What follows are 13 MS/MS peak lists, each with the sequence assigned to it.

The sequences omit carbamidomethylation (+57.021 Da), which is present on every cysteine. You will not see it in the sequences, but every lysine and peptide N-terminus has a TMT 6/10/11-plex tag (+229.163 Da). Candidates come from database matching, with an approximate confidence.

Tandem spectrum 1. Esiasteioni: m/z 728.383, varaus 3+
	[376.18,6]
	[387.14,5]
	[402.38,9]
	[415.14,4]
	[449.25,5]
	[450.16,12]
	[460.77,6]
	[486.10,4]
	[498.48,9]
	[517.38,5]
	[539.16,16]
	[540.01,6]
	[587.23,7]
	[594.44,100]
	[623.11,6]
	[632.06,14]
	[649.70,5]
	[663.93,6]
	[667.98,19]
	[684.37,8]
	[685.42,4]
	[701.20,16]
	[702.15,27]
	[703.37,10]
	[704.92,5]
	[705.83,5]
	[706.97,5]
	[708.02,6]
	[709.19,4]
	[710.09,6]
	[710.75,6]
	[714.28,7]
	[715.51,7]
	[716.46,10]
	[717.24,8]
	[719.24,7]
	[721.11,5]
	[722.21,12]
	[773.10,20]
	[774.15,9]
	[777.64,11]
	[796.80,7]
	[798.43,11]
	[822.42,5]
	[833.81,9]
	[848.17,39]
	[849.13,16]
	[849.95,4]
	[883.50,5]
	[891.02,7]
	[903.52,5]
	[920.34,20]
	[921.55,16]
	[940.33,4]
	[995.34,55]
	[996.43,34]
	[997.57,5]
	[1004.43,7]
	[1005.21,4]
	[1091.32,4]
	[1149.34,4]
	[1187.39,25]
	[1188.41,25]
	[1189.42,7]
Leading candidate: EIDNFFPGLFAYHNIR at M+1
Posterior probability: 99%
Mods: only the fixed ones
Calculated mass: 2181.1210 Da
Bond coverage: 11 of 15
Order not shown by the fragments: E1-D3, P7-G8, N14-I15
What each peak is: y(10)^2+ 594.44, b(6) 995.34, b(5) 848.17, b(6) isotope 996.43, y(5) 702.15, y(10) 1187.39, y(6) 773.10, y(7) 920.34, y(11)^2+ 667.98, b(5) isotope 849.13, b(4) 701.20, y(4) 539.16, b(9)^2+ 632.06, precursor-H2O^3+ 722.21, y(13)^2+ 798.43, y(6) isotope 774.15, b(3) 587.23, b(13)^2+ 891.02, b(15)^2+ 1004.43, y(4) isotope 540.01, y(8)^2+ 517.38, b(12)^2+ 822.42, b(8) 1149.34

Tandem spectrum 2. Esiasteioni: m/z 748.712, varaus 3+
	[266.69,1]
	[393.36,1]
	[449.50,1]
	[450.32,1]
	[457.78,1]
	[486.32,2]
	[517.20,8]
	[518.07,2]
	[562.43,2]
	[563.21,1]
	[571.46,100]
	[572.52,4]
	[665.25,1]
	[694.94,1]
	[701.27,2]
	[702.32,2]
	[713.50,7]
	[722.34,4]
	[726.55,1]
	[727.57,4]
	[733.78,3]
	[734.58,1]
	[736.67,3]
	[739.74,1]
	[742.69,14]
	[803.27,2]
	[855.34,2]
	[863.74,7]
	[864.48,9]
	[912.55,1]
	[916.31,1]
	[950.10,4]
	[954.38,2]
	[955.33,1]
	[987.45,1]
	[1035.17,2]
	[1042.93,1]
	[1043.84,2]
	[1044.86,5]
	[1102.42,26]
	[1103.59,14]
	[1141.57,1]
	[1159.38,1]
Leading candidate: DGDGQTLAN[Deamidated]GLGPVGESNRR at M+1
Posterior probability: 85%
Mods: deamidation on N9
Calculated mass: 2242.1141 Da
Bond coverage: 4 of 19
Order not shown by the fragments: G2-D3, G4-N9, G10-L11, G12-R20
What each peak is: y(11)^2+ 571.46, b(9) 1102.42, b(9) isotope 1103.59, precursor-H2O^3+ 742.69, b(3) 517.20, y(17)^2+ 863.74, y(19)^2+ 950.10, b(3) isotope 518.07, y(9)^2+ 486.32, y(11)-H2O^2+ 562.43

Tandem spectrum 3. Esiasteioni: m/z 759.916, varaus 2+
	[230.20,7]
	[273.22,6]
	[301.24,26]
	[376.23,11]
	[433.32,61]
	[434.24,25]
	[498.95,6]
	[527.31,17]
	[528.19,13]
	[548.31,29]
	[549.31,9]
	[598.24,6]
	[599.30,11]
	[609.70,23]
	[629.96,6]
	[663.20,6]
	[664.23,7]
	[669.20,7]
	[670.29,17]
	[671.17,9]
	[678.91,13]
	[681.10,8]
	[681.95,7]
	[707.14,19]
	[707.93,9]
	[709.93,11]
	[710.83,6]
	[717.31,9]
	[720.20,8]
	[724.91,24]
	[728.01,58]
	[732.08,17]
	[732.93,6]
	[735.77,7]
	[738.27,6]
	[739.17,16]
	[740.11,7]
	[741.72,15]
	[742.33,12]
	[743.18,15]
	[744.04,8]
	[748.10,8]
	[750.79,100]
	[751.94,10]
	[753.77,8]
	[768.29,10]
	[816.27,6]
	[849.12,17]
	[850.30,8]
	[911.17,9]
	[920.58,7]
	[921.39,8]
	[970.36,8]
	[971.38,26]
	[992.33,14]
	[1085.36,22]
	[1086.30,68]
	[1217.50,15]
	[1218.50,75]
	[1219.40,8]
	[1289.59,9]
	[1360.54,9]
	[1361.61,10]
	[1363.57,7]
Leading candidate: APEAAVSDDGK at M+1
Posterior probability: 99%
Mods: only the fixed ones
Calculated mass: 1516.8139 Da
Bond coverage: 9 of 10
Order not shown by the fragments: P2-E3
What each peak is: precursor-H2O^2+ 750.79, y(2) 433.32, y(3) 548.31, b(1) 301.24, y(2) isotope 434.24, b(9) 1085.36, b(3) 527.31, y(10) 1217.50, y(1) 376.23, b(6) 768.29, y(3) isotope 549.31, b(8) 970.36, y(7) 920.58, b(5) 669.20, y(4) 663.20, b(4) 598.24, a(1) 273.22

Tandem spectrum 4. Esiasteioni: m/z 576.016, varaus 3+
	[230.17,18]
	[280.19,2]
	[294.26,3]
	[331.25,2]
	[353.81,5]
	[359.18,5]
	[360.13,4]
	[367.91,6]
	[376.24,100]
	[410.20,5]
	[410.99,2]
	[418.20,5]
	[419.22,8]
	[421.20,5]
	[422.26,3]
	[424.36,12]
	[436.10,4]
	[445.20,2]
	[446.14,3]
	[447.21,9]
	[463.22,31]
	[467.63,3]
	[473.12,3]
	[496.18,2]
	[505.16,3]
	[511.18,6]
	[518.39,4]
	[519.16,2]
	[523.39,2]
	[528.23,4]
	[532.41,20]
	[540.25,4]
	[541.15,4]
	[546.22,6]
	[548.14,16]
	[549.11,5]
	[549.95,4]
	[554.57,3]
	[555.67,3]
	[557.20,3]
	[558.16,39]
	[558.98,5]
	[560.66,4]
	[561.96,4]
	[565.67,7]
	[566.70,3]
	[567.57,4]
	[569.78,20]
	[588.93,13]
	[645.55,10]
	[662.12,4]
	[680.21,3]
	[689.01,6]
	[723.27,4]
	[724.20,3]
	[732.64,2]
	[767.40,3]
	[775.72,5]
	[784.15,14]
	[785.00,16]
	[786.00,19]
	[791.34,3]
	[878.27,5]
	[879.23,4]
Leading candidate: KFISEIISSSR at M+1
Posterior probability: 99%
Mods: only the fixed ones
Calculated mass: 1724.0238 Da
Bond coverage: 5 of 10
Order not shown by the fragments: K1-I3, S8-R11
What each peak is: b(5)^2+ 532.41, b(6)^2+ 588.93, b(3)^2+ 424.36, b(7)^2+ 645.55, y(4)-NH3 419.22, y(4) 436.10, y(7) 791.34

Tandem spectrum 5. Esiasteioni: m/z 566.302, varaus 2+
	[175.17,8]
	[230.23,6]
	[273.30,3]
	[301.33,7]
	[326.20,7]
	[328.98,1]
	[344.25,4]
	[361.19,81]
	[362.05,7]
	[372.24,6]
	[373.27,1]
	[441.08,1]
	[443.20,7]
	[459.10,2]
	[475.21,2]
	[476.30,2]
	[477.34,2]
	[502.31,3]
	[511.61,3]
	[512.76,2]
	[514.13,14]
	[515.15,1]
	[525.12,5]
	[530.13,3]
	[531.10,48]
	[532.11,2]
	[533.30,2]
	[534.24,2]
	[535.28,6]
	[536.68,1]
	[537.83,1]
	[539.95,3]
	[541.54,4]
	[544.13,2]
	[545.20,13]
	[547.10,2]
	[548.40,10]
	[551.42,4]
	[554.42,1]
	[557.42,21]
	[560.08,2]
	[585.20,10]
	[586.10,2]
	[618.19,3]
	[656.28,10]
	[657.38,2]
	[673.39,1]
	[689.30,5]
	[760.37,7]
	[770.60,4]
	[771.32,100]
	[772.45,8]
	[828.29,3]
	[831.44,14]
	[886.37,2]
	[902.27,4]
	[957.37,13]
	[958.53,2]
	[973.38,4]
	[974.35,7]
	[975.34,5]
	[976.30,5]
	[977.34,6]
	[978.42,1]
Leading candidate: AAAAAADGER
Posterior probability: 99%
Mods: only the fixed ones
Calculated mass: 1130.5883 Da
Bond coverage: 9 of 9
Order not shown by the fragments: none
What each peak is: b(7) 771.32, y(3) 361.19, precursor-H2O^2+ 557.42, b(4) 514.13, y(9) 831.44, b(9) 957.37, b(6) 656.28, b(5) 585.20, y(1) 175.17, b(7) isotope 772.45, y(8) 760.37, b(1) 301.33, b(3) 443.20, y(3) isotope 362.05, b(2) 372.24, y(7) 689.30, y(5)-NH3 530.13, y(6) 618.19, b(8) 828.29, a(1) 273.30, y(5) 547.10, y(4)-NH3 459.10, y(4) 476.30, b(5) isotope 586.10, b(6) isotope 657.38, b(9) isotope 958.53, b(4) isotope 515.15, b(2) isotope 373.27

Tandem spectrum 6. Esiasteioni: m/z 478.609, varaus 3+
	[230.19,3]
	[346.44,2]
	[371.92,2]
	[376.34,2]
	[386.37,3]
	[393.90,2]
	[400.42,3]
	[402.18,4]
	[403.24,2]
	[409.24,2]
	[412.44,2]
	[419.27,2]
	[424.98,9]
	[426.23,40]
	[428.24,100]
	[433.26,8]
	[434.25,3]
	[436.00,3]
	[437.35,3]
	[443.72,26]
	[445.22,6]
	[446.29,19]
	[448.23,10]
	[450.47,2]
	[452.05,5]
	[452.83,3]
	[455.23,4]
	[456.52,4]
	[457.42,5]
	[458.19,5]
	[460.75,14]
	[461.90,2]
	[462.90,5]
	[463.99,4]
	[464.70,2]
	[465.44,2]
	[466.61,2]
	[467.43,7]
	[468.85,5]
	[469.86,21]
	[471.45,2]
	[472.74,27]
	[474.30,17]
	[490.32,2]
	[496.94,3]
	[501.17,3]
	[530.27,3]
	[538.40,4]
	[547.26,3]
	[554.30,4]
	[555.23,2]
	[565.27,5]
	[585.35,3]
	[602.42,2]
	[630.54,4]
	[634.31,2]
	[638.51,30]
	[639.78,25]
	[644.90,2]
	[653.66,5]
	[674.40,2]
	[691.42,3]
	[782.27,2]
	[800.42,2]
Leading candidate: RPVCGSNGK at M+1
Posterior probability: 99%
Mods: only the fixed ones
Calculated mass: 1431.8022 Da
Bond coverage: 7 of 8
Order not shown by the fragments: P2-V3
What each peak is: y(6)^2+ 426.23, b(6)^2+ 443.72, y(2) 433.26, b(1) 386.37, y(2) isotope 434.25, y(3) 547.26, y(5) 691.42, y(1) 376.34, y(4) 634.31

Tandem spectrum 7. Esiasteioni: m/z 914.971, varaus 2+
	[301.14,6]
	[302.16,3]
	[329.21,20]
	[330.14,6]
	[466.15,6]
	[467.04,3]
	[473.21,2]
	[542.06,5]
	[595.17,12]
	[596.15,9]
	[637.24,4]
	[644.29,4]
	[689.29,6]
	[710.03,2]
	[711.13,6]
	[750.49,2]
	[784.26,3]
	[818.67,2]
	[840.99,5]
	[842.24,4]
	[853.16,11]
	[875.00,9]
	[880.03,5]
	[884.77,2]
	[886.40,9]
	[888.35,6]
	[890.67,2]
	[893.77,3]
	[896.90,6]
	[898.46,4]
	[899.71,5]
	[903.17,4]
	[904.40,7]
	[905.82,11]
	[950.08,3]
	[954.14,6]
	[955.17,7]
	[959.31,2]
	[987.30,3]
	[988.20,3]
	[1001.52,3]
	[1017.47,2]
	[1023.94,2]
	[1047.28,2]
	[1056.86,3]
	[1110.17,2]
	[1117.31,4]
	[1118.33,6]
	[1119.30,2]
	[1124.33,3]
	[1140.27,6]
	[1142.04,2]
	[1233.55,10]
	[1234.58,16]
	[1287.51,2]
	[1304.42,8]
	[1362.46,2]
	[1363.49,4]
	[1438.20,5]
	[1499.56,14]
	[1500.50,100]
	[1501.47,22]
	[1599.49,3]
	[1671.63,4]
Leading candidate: VPVWYIMDEFGSR at M+1
Posterior probability: 99%
Mods: only the fixed ones
Calculated mass: 1826.9228 Da
Bond coverage: 6 of 12
Order not shown by the fragments: P2-W4, Y5-I6, F10-R13
What each peak is: b(1) 329.21, y(12) 1499.56, y(5) 595.17, b(8) 1233.55, y(4) 466.15, b(4) 711.13, b(7) 1118.33, y(9) 1117.31, b(6) 987.30, b(7) isotope 1119.30, b(9) 1362.46

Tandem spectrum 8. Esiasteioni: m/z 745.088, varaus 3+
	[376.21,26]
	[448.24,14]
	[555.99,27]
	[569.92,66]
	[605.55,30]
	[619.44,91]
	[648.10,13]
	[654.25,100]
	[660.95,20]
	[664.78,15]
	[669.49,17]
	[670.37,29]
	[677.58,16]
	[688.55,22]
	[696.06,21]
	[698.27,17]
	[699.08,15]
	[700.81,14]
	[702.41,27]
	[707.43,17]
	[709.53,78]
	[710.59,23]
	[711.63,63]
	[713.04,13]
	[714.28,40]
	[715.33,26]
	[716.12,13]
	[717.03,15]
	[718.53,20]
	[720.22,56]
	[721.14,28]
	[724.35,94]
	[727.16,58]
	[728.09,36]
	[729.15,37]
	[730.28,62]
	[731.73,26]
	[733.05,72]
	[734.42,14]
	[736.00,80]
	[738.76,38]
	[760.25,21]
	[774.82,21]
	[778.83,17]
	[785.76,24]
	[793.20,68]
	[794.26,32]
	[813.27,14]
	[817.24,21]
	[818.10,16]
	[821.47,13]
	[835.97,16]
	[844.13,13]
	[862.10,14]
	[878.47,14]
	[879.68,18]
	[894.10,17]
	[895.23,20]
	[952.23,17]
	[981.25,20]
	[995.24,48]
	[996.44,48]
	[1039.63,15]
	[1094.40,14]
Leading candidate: RVPEALGWVTTPLFNFR at M+1
Posterior probability: 95%
Mods: only the fixed ones
Calculated mass: 2231.2418 Da
Bond coverage: 6 of 16
Order not shown by the fragments: R1-L6, L13-R17
What each peak is: b(9)^2+ 619.44, y(6) 793.20, b(8)^2+ 569.92, b(11)^2+ 720.22, y(8) 995.24, precursor-H2O^3+ 738.76, y(6) isotope 794.26, y(5) 696.06, b(6) 895.23, y(11)^2+ or b(10)^2+ 669.49, b(7) 952.23, y(9) 1094.40

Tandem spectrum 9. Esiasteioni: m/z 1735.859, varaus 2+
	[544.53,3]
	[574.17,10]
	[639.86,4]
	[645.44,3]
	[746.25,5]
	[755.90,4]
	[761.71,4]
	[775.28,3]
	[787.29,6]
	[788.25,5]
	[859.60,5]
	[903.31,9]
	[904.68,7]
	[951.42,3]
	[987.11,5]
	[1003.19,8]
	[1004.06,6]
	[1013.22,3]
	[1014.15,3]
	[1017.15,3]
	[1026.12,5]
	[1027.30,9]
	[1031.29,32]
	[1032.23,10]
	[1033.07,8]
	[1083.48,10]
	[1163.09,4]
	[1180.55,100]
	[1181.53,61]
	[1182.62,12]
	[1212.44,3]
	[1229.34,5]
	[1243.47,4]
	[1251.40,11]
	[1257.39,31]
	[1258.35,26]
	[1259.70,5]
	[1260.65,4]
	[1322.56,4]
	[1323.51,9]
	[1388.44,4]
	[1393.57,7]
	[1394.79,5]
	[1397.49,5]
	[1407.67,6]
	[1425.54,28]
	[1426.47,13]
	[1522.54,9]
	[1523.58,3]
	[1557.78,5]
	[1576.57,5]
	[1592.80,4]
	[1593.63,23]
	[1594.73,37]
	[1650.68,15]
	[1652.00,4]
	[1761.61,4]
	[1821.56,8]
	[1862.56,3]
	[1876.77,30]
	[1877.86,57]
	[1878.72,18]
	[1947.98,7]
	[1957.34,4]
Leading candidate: SEGAAEEQPEPAPAPEQEAAAPGPAAGGEAPK at M+1
Posterior probability: 98%
Mods: only the fixed ones
Calculated mass: 3468.7051 Da
Bond coverage: 13 of 31
Order not shown by the fragments: S1-A4, A5-E7, P9-E10, P11-A12, P13-A14, P15-E16, Q17-E18, G23-A26, G27-K32
What each peak is: y(11) 1180.55, y(11) isotope 1181.53, b(8) 1031.29, b(10) 1257.39, y(18) 1876.77, b(12) 1425.54, b(10) isotope 1258.35, b(14) 1593.63, y(16) 1650.68, b(12) isotope 1426.47, y(12) 1251.40, b(8) isotope 1032.23, y(10) 1083.48, b(4) 574.17, b(7) 903.31, b(13) or y(15) 1522.54, y(14) 1393.57, y(6) 787.29, a(6) 746.25, a(10) 1229.34, b(14)-NH3 1576.57, a(12) 1397.49, y(13) 1322.56, b(8)-H2O 1013.22

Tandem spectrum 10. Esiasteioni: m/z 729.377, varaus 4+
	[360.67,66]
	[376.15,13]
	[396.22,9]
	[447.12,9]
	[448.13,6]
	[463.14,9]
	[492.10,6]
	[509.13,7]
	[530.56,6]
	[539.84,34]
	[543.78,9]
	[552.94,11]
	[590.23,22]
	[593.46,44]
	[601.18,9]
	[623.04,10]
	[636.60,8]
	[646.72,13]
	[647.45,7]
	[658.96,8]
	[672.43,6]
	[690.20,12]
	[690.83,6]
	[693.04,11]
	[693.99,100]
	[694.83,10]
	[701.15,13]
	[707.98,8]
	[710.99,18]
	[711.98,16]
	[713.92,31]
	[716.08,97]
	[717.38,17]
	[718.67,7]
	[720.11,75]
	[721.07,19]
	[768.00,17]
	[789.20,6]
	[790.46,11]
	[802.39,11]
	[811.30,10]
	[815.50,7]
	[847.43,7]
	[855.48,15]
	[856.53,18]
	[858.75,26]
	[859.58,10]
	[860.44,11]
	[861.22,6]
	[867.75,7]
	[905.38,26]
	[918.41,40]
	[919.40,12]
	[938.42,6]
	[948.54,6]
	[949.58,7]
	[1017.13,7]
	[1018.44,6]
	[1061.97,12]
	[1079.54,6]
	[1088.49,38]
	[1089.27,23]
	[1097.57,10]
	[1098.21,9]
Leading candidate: LFEAVDLSVDESSLTGETAPCSK at M+1
Posterior probability: 99%
Mods: only the fixed ones
Calculated mass: 2912.4731 Da
Bond coverage: 10 of 22
Order not shown by the fragments: L1-S8, V9-S12, G16-T18
What each peak is: y(4) 720.11, y(4)^2+ 360.67, b(15)^2+ 918.41, b(19)-H2O^2+ 1088.49, y(8)^2+ 539.84, b(14)-H2O^2+ 858.75, y(15)^2+ 905.38, y(9)^2+ 590.23, y(4) isotope 721.07, b(12)^2+ 768.00, y(10)^2+ 646.72, y(1) 376.15, b(18)^2+ 1061.97, b(4) or y(11)^2+ 690.20, b(13)-H2O^2+ 802.39, y(3) 623.04, b(13)^2+ 811.30, b(19)^2+ 1097.57, y(5)^2+ 396.22, b(3)-H2O 601.18, y(2) 463.14, b(14)^2+ 867.75

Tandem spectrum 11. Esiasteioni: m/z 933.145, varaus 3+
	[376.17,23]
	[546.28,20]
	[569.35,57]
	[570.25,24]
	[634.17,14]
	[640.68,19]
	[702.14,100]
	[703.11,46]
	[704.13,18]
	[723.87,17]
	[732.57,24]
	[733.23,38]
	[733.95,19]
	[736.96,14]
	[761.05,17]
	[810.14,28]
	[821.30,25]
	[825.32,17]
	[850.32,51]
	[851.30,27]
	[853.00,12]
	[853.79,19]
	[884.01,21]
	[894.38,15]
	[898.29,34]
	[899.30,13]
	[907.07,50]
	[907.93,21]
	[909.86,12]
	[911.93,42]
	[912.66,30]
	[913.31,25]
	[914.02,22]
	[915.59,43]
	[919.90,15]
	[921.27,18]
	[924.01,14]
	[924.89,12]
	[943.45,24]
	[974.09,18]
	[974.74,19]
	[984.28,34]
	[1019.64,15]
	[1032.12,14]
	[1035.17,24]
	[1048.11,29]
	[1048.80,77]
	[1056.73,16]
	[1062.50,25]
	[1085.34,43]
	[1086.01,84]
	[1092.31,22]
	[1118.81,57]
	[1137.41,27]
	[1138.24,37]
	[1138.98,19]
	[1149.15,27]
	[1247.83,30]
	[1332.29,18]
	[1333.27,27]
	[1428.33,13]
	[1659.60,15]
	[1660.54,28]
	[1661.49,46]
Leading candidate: SLFCLPSGGPSPTEPQPLPTNSQR at M+1
Posterior probability: 90%
Mods: only the fixed ones
Calculated mass: 2795.4115 Da
Bond coverage: 8 of 23
Order not shown by the fragments: S1-L5, P6-G8, P10-S11, P12-E14, P15-Q16, P17-L18, P19-S22, Q23-R24
What each peak is: y(6) 702.14, y(10)^2+ 569.35, b(5) 850.32, y(6) isotope 703.11, y(13)^2+ 733.23, b(20)-H2O^2+ 1138.24, b(22)^2+ 1247.83, b(18)^2+ 1048.11, y(10) 1137.41, b(5) isotope 851.30, b(14)-H2O^2+ 821.30, b(16)^2+ 943.45, y(16)^2+ 853.79, y(19)^2+ 974.09, y(15)^2+ 825.32, y(13)-H2O^2+ 723.87, b(14) 1659.60, y(8)-H2O 894.38

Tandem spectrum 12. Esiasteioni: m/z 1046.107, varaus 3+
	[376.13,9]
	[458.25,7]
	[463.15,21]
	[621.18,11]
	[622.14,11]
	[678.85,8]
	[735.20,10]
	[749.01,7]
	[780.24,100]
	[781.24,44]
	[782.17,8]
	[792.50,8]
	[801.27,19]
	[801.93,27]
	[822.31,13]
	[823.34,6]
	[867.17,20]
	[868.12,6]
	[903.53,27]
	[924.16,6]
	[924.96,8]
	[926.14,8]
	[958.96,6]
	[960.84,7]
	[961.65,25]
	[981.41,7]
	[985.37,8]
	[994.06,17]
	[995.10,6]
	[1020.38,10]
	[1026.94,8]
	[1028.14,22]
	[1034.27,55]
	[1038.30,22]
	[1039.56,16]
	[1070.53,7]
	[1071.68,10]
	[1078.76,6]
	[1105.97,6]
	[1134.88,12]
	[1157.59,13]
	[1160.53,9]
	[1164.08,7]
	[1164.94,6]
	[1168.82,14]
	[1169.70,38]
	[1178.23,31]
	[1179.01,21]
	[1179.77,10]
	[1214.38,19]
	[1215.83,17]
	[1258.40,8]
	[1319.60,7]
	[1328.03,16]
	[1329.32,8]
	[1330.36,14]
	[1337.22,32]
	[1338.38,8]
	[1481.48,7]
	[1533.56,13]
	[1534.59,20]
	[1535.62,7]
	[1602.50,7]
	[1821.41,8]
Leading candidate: GGGGYGGSGDGYN[Deamidated]GFGNDGGYGGGSPGYSGGSR at M+2
Posterior probability: 85%
Other contenders: GGGGYGGSGDGYNGFGN[Deamidated]DGGYGGGSPGYSGGSR at M+2 (5%)
Mods: deamidation on N13
Calculated mass: 3133.2873 Da
Bond coverage: 15 of 32
Order not shown by the fragments: G1-G4, G9-Y12, G14-F15, G16-G19, G20-Y21, P26-Y28, G30-R33
What each peak is (best match): y(8) 780.24, b(11)-NH3 or y(22)-NH3^2+ 1034.27, y(8) isotope 781.24, b(25)^2+ 1178.23, y(20)^2+ 903.53, y(12) 1038.30, y(5) 463.15, y(9) 867.17, b(12) 1214.38, y(18)^2+ 801.27, precursor-H2O^3+ 1039.56, y(29)-NH3^2+ or y(29)-H2O^2+ 1330.36, b(25)-H2O^2+ 1168.82, b(8) 822.31, b(15) 1533.56, b(24)^2+ 1134.88, b(5) 621.18, y(12)-H2O 1020.38, b(7) 735.20, y(4) 376.13, y(14) 1258.40, b(13) 1329.32, y(11) 981.41, b(4) 458.25, y(21)^2+ 960.84, y(10) 924.16, b(8) isotope 823.34, b(23)^2+ 1105.97, y(9) isotope 868.12

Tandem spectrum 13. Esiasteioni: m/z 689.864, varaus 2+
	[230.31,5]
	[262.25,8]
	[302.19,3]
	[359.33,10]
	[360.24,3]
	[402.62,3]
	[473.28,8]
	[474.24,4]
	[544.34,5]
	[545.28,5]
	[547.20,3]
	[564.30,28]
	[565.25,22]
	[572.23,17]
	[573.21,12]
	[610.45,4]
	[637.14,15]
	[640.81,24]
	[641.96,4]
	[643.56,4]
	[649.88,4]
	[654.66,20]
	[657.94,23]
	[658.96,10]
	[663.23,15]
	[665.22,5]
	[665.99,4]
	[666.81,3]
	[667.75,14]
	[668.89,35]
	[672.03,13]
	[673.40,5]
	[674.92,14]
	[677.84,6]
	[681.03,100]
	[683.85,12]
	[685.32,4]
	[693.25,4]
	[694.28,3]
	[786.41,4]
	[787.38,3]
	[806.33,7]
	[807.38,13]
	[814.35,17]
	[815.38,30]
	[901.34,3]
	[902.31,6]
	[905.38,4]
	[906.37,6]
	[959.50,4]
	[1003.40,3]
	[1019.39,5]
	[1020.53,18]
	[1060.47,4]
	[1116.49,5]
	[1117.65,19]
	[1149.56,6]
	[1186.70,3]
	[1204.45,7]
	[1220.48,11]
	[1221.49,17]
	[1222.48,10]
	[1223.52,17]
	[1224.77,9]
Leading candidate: ENVLESGTSGR at M+1
Posterior probability: 99%
Mods: only the fixed ones
Calculated mass: 1376.7099 Da
Bond coverage: 6 of 10
Order not shown by the fragments: G7-R11
What each peak is: y(6) 564.30, b(5) 814.35, b(3) 572.23, b(1) 359.33, b(2) 473.28, y(8) 806.33, a(3) 544.34, y(10) 1019.39, b(4) 685.32, a(5) 786.41, y(7) 693.25, y(9) 905.38, b(1) isotope 360.24, b(6) 901.34, y(6)-NH3 547.20, y(3)-NH3 302.19

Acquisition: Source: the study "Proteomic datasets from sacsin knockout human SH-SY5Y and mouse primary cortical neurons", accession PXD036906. Origin (species): Mus musculus. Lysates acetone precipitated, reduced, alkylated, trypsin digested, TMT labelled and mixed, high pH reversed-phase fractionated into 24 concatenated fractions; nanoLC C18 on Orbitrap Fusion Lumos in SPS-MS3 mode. Proteins were proteolysed with trypsin. The experiment used CID for fragmentation. Fragments were measured at unit resolution, so match them within 0.5 m/z.